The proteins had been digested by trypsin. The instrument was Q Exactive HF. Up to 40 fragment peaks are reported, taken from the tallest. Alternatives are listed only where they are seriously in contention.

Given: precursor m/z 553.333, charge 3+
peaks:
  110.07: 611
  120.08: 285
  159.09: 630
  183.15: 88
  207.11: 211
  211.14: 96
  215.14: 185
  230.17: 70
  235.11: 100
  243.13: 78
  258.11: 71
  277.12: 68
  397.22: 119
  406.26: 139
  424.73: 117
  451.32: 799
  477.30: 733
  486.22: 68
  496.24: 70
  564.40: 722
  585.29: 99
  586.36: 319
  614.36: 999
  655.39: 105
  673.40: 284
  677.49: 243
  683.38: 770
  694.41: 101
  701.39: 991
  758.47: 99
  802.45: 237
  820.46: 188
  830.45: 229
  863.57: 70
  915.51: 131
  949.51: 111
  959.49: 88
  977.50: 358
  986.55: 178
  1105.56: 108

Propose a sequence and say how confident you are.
{"ELVDGAPLWLLK[+304.2071]": "99%"}

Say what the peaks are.
159.09 (imm. W), 215.14 (a2), 243.13 (b2), 397.22 (PLW internal), 451.32 (y1), 496.24 (b5-H2O), 564.40 (y2), 585.29 (b6), 677.49 (y3), 863.57 (y4)

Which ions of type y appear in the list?
y1, y2, y3 and y4.

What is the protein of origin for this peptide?
F-box protein 2 (Fbxo2, A0A8I6A9Y7), residues 180 to 191.

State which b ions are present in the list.
b2 and b6.